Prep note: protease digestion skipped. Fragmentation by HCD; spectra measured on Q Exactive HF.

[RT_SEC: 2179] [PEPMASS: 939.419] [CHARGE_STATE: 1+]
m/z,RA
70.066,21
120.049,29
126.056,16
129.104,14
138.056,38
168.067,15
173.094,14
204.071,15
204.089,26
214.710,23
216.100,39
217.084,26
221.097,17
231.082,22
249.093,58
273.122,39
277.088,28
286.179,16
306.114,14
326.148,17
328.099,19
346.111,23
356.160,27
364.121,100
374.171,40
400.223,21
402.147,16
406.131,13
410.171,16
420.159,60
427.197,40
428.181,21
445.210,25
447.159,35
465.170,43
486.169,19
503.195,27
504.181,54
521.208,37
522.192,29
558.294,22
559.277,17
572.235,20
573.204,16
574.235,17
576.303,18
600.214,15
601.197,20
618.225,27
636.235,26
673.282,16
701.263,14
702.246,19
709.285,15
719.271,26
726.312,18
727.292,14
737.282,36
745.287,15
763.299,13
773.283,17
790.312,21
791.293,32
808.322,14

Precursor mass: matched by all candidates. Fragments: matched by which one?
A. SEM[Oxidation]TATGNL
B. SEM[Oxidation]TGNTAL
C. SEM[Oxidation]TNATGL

SEM[Oxidation]TGNTAL, candidate B.

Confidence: 0.99
Peak annotations: 576.303: y6, 217.084: b2, 364.121: b3, 465.170: b4, 522.192: b5, 636.235: b6, 737.282: b7, 808.322: b8, 286.179: y3-18, 400.223: y4-18, 558.294: y6-18, 559.277: y6-17, 447.159: b4-18, 504.181: b5-18, 572.235: b6-64, 618.225: b6-18, 673.282: b7-64, 719.271: b7-18, 790.312: b8-18, 791.293: b8-17, 709.285: a7, 273.122: TGN internal, 306.114: M[Oxidation]TG internal, 374.171: TGNT internal, 420.159: M[Oxidation]TGN internal